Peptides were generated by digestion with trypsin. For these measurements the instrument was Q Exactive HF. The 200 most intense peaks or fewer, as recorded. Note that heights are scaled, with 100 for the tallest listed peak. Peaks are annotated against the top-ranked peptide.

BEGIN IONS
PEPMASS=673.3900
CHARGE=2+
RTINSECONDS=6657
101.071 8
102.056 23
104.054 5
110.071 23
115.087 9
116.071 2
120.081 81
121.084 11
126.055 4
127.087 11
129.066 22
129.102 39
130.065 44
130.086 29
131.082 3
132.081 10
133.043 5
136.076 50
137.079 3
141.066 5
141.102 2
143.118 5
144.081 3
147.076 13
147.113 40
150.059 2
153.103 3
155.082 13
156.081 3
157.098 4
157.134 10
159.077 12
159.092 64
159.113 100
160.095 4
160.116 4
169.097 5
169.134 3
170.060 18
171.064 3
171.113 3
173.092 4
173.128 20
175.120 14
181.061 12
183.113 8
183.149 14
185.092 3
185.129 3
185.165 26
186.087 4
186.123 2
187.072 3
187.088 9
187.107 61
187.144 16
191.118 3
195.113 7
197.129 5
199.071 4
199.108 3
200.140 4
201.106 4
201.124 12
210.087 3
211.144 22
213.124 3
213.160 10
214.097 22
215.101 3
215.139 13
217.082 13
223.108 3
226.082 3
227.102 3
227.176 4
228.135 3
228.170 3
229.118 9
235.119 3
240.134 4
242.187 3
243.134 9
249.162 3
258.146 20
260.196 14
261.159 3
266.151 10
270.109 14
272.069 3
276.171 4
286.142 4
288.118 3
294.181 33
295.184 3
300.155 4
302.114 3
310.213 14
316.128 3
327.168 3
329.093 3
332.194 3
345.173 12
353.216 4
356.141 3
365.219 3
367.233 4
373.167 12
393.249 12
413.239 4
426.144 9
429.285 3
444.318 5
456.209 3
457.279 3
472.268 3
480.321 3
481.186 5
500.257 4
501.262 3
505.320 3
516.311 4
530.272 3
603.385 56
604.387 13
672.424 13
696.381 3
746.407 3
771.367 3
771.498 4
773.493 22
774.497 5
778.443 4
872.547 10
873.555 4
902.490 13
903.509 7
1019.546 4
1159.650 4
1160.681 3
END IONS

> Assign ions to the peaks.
{"147.113": "y1", "294.181": "y2", "393.249": "y3", "603.385": "y5", "773.493": "y7", "872.547": "y8", "1159.650": "y11", "187.107": "b2", "258.146": "b3", "345.173": "b4", "129.102": "y1-H2O", "130.086": "y1-NH3", "276.171": "y2-H2O", "169.097": "b2-H2O", "240.134": "b3-H2O", "327.168": "b4-H2O", "456.209": "b5-H2O", "159.113": "a2", "270.109": "int ASE-H2O", "286.142": "int EVG", "288.118": "int ASE", "310.213": "int PLV", "367.233": "int VGIP", "457.279": "int PLVF", "102.056": "imm(E)", "120.081": "imm(F)", "121.084": "imm(F) M+1", "160.116": "a2 M+1", "295.184": "y2 M+1", "604.387": "y5 M+1", "774.497": "y7 M+1", "873.555": "y8 M+1"}

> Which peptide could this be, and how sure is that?
SVASEVGIPLVFK
Confidence: confident
Runners-up: -

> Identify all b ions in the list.
b2, b3 and b4.

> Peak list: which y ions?
y1, y2, y3, y5, y7, y8 and y11.

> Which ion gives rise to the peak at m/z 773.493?
Ion y7 is the peak at m/z 773.493: the last 7 residues (GIPLVFK), charge 1+.